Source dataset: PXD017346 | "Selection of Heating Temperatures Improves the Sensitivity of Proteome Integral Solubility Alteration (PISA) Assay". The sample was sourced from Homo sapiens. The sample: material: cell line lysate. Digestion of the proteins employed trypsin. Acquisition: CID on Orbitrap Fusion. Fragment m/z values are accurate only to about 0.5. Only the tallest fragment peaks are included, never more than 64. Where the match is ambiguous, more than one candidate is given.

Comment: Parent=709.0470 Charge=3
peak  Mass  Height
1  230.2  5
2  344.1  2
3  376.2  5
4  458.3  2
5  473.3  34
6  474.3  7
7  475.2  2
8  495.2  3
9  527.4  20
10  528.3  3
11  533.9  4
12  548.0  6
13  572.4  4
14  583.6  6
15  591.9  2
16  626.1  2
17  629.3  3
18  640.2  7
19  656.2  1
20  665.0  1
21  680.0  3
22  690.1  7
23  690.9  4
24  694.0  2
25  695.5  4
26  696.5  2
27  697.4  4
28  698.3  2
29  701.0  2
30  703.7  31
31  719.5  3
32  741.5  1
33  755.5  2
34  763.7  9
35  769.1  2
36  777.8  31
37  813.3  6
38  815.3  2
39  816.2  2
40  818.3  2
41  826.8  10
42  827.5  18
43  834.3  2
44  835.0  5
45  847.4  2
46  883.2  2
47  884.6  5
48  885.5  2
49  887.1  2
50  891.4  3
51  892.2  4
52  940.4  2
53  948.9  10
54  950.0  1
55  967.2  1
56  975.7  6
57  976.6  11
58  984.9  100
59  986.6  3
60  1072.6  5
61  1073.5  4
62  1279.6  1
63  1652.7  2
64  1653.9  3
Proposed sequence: unidentified
Observed mass: 2124.119 Da